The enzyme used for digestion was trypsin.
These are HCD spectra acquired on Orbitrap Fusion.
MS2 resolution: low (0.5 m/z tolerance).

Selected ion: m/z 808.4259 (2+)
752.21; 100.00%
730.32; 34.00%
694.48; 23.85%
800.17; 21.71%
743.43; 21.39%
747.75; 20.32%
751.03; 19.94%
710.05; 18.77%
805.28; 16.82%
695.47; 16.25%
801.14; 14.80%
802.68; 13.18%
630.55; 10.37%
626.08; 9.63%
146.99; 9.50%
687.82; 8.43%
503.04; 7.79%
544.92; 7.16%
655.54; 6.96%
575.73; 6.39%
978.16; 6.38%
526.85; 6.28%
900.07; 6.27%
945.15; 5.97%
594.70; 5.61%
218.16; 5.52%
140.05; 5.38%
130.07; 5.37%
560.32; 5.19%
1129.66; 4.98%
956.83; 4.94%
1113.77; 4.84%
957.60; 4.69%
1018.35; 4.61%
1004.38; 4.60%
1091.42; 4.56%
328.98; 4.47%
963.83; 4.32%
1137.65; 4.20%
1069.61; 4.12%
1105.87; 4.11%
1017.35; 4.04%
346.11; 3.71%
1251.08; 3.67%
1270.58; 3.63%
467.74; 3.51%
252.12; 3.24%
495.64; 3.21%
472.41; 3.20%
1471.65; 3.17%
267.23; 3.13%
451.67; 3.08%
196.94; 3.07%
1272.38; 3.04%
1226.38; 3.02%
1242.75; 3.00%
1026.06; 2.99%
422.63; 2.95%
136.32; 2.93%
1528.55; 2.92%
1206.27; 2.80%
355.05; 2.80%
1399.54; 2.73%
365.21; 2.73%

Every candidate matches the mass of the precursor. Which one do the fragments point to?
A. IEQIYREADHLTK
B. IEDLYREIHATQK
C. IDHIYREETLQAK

Answer: C, IDHIYREETLQAK.

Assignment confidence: 99%
Fragment ions: 130.07 -> y1-NH3+, 146.99 -> y1+, 218.16 -> y2+, 346.11 -> y3+, 560.32 -> y5+, 626.08 -> y10++, 694.48 -> y11++, 752.21 -> y12++, 1129.66 -> a9+, 1137.65 -> y9+, 1270.58 -> b10+